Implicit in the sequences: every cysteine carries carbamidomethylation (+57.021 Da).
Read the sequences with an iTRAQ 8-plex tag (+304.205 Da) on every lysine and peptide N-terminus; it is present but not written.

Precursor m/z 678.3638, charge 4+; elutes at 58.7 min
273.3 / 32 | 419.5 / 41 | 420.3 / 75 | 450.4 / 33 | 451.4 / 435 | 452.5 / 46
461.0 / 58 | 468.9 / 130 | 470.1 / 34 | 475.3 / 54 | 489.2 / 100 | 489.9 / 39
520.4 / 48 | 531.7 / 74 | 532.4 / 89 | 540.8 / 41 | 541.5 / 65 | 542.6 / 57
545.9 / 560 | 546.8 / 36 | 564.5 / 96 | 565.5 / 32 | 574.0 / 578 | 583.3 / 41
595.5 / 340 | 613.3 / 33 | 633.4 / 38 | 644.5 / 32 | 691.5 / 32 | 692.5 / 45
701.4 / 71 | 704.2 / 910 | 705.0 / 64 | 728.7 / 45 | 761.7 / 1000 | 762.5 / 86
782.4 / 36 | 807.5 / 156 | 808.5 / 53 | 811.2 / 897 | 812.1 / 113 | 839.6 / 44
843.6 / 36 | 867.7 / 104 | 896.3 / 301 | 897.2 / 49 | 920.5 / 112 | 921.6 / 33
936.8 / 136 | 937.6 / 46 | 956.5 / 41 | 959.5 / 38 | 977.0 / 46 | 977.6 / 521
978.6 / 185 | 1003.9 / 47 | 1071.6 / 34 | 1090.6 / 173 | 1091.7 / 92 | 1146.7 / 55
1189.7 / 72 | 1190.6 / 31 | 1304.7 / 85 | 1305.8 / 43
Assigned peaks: y4++ 420.3 | y1 451.4 | y1 iso1 452.5 | b2 532.4 | b7++ 545.9 | y2 564.5 | y2 iso1 565.5 | y7++ 574.0 | b8++ 595.5 | b10++ 701.4 | y9++ 704.2 | y10++ 761.7 | b4 807.5 | b4 iso1 808.5 | y11++ 811.2 | y4 839.6 | y12++ 867.7 | y13++ 896.3 | b5 920.5 | b5 iso1 921.6 | b14++ 936.8 | b6-H2O 959.5 | b6 977.6 | b6 iso1 978.6 | b7 1090.6 | b7 iso1 1091.7 | b8 1189.7 | b8 iso1 1190.6 | b9 1304.7 | b9 iso1 1305.8
Putative IDs:
#1 NLCDLGIVDPYPPLCDIK (99%)
Error: -2.6 ppm; Intensity explained: 81%; Backbone bonds with an ion: 12 of 17

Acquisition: Sampled organism(s): Rattus rattus. Proteins were cut into peptides with trypsin. Instrument: LTQ Orbitrap Velos, CID. The fragment scans are low resolution (about ±0.5 m/z).